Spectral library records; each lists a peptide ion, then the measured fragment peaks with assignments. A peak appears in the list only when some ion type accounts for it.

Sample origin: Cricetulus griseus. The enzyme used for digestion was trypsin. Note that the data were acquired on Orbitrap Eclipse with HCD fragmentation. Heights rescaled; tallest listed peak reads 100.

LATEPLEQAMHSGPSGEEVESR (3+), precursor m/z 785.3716
{1402.610, 12} y13+ M+1
{1401.605, 8} y13+
{1271.569, 26} y12+ M+1
{1270.567, 22} y12+
{1133.509, 38} y11+
{1085.490, 15} y20++
{1046.476, 32} y10+
{1026.463, 20} y19-NH3++
{1025.962, 9} y19-H2O++
{989.453, 19} y9+
{970.446, 100} y18++
{961.941, 30} y18-NH3++
{961.440, 9} y18-H2O++
{922.420, 24} y17++ M+1
{921.920, 12} y17++
{865.377, 16} y16++
{805.368, 10} y7+
{800.856, 9} y15++
{792.349, 11} y15-NH3++
{779.702, 18} precursor-NH3+++
{737.327, 12} y14++ M+1
{736.826, 8} y14++
{636.289, 14} y12++ M+1
{635.788, 11} y12++
{539.284, 12} internal-PLEQA
{495.231, 7} y9++
{490.262, 8} y4+
{415.220, 7} b4+
{397.209, 31} b4-H2O+
{340.187, 9} internal-EPL
{286.177, 30} b3+
{268.166, 27} b3-H2O+
{262.151, 18} y2+
{231.098, 24} internal-TE
{213.087, 16} internal-TE-H2O
{211.144, 9} internal-PL
{203.103, 17} internal-TE-CO
{185.129, 49} b2+
{185.092, 8} internal-PS
{183.149, 13} internal-PL-CO
{175.119, 9} y1+
{157.134, 33} a2+
Estimated confidence: 0.99